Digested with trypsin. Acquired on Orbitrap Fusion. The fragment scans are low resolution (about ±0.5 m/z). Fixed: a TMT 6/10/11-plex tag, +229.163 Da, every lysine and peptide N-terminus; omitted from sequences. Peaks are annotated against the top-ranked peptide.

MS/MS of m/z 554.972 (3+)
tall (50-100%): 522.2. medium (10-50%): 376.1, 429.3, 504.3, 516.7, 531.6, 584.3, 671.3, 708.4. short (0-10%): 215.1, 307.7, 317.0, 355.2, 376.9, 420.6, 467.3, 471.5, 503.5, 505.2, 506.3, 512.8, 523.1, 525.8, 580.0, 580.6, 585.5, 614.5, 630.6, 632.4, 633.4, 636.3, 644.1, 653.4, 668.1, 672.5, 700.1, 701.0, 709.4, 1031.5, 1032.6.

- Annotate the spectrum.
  {"376.1": "y1 +K", "504.3": "y2 +Q", "632.4": "y3 +Q", "429.3": "y5 2+ +PQ", "512.8": "y6 2+ +S[+79.9663]", "653.4": "y9 2+ +LPA", "1031.5": "b7", "516.7": "b7 2+", "708.4": "b5-H3PO4", "467.3": "b7-H3PO4 2+", "531.6": "b8-H3PO4 2+", "522.2": "precursor-H3PO4 3+", "376.9": "y1 M+1", "505.2": "y2 M+1", "633.4": "y3 M+1", "709.4": "b5-H3PO4 M+1", "1032.6": "b7 M+1"}

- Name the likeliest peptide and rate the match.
  QLPAS[+79.9663]PQQQK (very strong, 99%)

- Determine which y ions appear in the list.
  y1, y2, y3, y5, y6 and y9.

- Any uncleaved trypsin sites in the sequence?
  None present.